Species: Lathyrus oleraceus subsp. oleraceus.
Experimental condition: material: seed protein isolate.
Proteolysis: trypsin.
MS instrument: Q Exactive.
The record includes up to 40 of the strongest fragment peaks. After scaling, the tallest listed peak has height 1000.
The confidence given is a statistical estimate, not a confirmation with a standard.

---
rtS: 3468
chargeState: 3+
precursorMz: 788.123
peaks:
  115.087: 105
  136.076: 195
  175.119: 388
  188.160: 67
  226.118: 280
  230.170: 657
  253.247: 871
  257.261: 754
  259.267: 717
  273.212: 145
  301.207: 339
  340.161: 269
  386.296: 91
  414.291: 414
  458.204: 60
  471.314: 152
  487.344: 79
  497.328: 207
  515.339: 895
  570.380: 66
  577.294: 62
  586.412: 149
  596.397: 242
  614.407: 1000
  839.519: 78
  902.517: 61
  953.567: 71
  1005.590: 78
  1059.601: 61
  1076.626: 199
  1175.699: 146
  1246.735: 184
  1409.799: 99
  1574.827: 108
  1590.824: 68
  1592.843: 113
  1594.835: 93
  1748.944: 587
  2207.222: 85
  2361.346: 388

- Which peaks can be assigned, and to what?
  y1+	175.119
y5+	577.294
y7+	1005.590
y8+	1076.626
y9+	1175.699
y10+	1246.735
y11+	1409.799
y14+	1748.944
b1+	301.207
b2+	414.291
b3+	515.339
b4+	614.407
b6+	839.519
b7+	953.567
y8-NH3+	1059.601
b3-H2O+	497.328
b4-H2O+	596.397
a1+	273.212
a2+	386.296
a3+	487.344
a4+	586.412
int(PQ)	226.118
int(PQN)	340.161
imm(Y)	136.076
intact tag	230.170

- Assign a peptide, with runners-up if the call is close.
  (+229.16)-ALTVPQNYAVAAK(+229.16)SLSDR (almost certain, 99%)